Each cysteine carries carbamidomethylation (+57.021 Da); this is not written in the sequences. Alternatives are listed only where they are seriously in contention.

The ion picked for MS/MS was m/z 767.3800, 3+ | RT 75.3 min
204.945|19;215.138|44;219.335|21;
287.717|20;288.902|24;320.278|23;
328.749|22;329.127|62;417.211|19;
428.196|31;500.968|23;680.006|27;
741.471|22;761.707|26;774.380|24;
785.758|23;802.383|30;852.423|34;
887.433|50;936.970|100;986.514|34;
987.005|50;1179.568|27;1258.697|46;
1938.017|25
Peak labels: 329.127 [b(3)], 428.196 [b(4)], 761.707 [precursor-NH3^3+], 802.383 [y(13)^2+], 887.433 [y(15)^2+], 936.970 [y(16)^2+]
Top hit: CPAVVAVGPCEQLPDYNRVR, tentative, 60%
Precursor neutral mass: 2299.118 Da

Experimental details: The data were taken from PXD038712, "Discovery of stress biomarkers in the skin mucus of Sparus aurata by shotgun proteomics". This sample is of Sparus aurata origin. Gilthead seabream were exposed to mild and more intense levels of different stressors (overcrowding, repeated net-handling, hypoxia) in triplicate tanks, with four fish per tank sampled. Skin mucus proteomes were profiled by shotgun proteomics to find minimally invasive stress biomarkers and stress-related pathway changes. Experimental condition: material: skin mucus; treatment: hypoxia. The proteins underwent trypsin digestion. Instrument: Q Exactive.